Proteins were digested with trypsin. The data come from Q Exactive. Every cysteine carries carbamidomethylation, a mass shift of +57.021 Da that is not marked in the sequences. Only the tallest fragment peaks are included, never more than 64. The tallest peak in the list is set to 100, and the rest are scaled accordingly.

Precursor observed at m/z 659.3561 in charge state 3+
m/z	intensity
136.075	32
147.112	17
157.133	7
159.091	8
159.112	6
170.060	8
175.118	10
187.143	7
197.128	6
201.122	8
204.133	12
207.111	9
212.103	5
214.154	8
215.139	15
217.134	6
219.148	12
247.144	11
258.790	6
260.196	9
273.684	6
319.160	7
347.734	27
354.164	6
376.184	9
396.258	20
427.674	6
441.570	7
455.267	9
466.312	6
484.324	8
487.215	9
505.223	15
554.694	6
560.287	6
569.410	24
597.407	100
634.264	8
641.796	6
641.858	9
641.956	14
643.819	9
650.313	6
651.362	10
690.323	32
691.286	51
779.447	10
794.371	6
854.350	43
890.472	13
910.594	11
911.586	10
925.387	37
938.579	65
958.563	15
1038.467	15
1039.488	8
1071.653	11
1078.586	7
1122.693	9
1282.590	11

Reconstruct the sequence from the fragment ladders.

In neutral form, the 3+ precursor at m/z 659.3561 has a mass of 1975.046 Da.

y ions read from the C-terminal end; the starting point is water plus a proton (19.018):
y1 147.112: +128.094 = K
y2 204.133: +57.021 = G
y3 319.160: +115.027 = D
y4 376.184: +57.024 = G
y5 505.223: +129.039 = E
y6 634.264: +129.041 = E
y7 691.286: +57.022 = G
y8 854.350: +163.064 = Y
y9 925.387: +71.037 = A
y10 1038.467: +113.080 = L/I
y12 1282.590: +244.123 = tentatively F + P, or L/I + M, order unknown
The gap from the last y ion to the whole peptide (MH+) is 693.46, which corresponds to residues not identified by this step

b ladder, read from the N-terminal end, beginning with a proton (1.007):
b(n) 484.324: +483.317 = residues not identified by this step
b(n) 597.407: +113.083 = L/I
b(n) 938.579: +341.172 = residues not identified by this step
b(n) 1122.693: +184.114 = tentatively A + L/I, order unknown

b 597.407 plus y 1282.590 differs from the neutral mass plus two protons by 97.06 = P

Result: [483.317 Da]LP[244.123 Da]LAYGEEGDGK, incomplete where a mass is shown. Read L as L or I.

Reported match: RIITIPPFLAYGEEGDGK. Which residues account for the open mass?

The gap of 483.317 is RIIT, calculated 483.317.
The gap of 244.123 is PF, calculated 244.121.
Its calculated mass is 1975.041 Da, and the precursor gives 1975.046.

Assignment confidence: confident
Annotation:
y1+	147.112
y2+	204.133
y3+	319.160
y4+	376.184
y5+	505.223
y6+	634.264
y7+	691.286
y8+	854.350
y8++	427.674
y9+	925.387
y10+	1038.467
y12+	1282.590
y12++	641.796
y13++	690.323
b4+	484.324
b5+	597.407
b6++	347.734
b7++	396.258
b8+	938.579
b10+	1122.693
y5-H2O+	487.215
b4-H2O+	466.312
a5+	569.410
int(IT-CO)	187.143
int(IT-H2O)	197.128
int(IT)	215.139
int(IPPF)	455.267
imm. Y	136.075